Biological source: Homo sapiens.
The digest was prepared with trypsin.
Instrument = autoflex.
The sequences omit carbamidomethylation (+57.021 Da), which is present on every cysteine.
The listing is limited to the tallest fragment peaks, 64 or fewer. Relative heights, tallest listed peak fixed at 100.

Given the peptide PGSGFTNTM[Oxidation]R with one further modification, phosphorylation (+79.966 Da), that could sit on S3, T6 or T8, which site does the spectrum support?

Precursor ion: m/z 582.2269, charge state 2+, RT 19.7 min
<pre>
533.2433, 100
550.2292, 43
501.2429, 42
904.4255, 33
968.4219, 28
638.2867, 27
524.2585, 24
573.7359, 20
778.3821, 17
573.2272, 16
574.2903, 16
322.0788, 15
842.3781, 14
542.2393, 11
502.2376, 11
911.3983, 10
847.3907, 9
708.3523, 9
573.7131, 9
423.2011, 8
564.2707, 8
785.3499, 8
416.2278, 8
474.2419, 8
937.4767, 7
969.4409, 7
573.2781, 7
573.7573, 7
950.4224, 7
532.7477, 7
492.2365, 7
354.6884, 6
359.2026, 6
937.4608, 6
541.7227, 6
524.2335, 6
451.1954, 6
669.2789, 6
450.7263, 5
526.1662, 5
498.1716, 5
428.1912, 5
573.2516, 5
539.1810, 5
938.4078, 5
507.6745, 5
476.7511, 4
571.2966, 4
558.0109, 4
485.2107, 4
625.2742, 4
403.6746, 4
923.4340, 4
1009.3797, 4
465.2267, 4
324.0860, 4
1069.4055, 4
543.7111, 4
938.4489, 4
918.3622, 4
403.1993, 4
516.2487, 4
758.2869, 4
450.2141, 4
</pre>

With the modification on S3 there is a fit to b3 at 322.0788, y5 at 638.2867 and y7 at 842.3781; with it on T6 there is not. b3 at 322.0788, y5 at 638.2867 and y7 at 842.3781: consistent with S3, not with T8. The site of modification is S3; the peptide is PGS[Phospho]GFTNTM[Oxidation]R.

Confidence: 0.99
Assigned peaks: 322.0788 -> b3 | 359.2026 -> y3-64 | 423.2011 -> y3 | 428.1912 -> b5-98 | 498.1716 -> a5 | 526.1662 -> b5 | 533.2433 -> precursor-98^2 | 550.2292 -> precursor-64^2 | 573.2272 -> precursor-18^2 | 573.7131 -> precursor-17^2 | 574.2903 -> y5-64 | 638.2867 -> y5 | 778.3821 -> y7-64 | 785.3499 -> y6 | 842.3781 -> y7 | 911.3983 -> y8-98 | 968.4219 -> y9-98 | 1009.3797 -> y8